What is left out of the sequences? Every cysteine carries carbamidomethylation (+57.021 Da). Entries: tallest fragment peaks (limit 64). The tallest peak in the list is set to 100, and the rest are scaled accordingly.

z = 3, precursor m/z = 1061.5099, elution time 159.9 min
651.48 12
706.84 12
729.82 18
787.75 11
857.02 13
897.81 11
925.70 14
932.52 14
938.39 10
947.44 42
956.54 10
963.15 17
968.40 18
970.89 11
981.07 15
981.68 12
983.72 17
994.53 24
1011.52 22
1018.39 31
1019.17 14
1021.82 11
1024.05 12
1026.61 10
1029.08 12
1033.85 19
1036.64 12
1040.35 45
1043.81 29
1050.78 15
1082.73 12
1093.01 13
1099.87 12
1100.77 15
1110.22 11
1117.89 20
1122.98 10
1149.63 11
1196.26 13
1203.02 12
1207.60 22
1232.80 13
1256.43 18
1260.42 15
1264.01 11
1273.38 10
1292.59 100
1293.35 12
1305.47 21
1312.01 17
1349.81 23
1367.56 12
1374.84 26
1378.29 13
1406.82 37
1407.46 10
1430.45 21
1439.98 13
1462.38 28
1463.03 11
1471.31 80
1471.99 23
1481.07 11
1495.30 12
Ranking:
1) IQEDIGLDVLVHGEFERN[Deamidated]DM[Oxidation]VEFFGEK (prob. 0.85)
Chemical formula: C141H212N34O48S | Monoisotopic mass: 3181.4914 Da | Intensity explained: 27% | Bond coverage: 8 of 26 | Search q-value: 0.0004 | Source protein: 5-methyltetrahydropteroyltriglutamate--homocysteine methyltransferase (metE, A6QE38) | Observed mass: 3181.508 Da
Fragment assignments: y22^2 = 1292.59, y25^2 = 1471.31, y24^2 = 1406.82, y16^2 = 994.53, y20^2 = 1207.60, b18^2 = 1033.85, y18^2 = 1100.77, y21^2 = 1264.01, b16^2 or y14^2 = 897.81

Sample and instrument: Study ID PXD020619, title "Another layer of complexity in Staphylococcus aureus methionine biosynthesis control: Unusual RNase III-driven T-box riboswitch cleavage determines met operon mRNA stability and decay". Organism of origin: Staphylococcus aureus subsp. aureus str. Newman. Sample details: strain: Newman; material: cells; medium: chemically defined medium without methionine; treatment: methionine addition after methionine deprivation; dose: 10 mM methionine; time: 60 min after methionine addition; method: Orbitrap Elite, label-free. Proteins were subjected to digestion with trypsin. These are CID spectra. Expect fragment mass errors of up to 0.5 m/z.